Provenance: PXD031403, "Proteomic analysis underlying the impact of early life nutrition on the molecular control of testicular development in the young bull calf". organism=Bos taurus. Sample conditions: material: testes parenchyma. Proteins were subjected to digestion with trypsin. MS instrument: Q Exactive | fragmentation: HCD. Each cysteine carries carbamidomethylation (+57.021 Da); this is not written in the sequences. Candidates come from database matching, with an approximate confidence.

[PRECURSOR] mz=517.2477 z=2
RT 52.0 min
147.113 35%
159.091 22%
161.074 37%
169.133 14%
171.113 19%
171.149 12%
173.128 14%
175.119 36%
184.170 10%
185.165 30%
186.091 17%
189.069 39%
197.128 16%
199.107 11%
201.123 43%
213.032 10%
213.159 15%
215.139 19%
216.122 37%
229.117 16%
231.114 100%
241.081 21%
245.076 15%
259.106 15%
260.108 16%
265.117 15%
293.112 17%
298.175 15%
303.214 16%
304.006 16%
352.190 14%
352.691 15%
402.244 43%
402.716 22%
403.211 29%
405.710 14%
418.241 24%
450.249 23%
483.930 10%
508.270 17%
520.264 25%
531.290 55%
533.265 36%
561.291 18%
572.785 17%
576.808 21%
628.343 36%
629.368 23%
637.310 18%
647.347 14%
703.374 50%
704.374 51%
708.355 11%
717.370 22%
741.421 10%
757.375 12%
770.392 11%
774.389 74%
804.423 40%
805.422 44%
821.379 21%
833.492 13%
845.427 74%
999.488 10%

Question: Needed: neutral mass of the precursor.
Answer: From (m/z − 1.00728) × 2 we get 1032.481 Da.

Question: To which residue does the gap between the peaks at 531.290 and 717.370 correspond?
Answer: For a gap of 186.080, the match is tryptophan (W), with residue mass 186.079.

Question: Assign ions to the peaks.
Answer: immonium W (159.09), a2 (161.07), y1 (175.12), b2 (189.07), b3 (260.11), y4 (402.24), y5 (531.29), y6 (717.37), y7 (774.39), y8 (845.43)

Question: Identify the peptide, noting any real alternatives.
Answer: GMAGWEGGIR [confident, 99%]

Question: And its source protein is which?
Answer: Sulfatase N-terminal domain-containing protein (LOC516494, A0ABI0NMJ8), residues 382 to 391 (shared; other genes: 2).

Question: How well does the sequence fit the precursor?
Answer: The mass error is -0.2 ppm, as the calculated m/z is 517.2478.

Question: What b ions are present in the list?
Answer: b2 and b3.

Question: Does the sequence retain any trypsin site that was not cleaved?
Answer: No.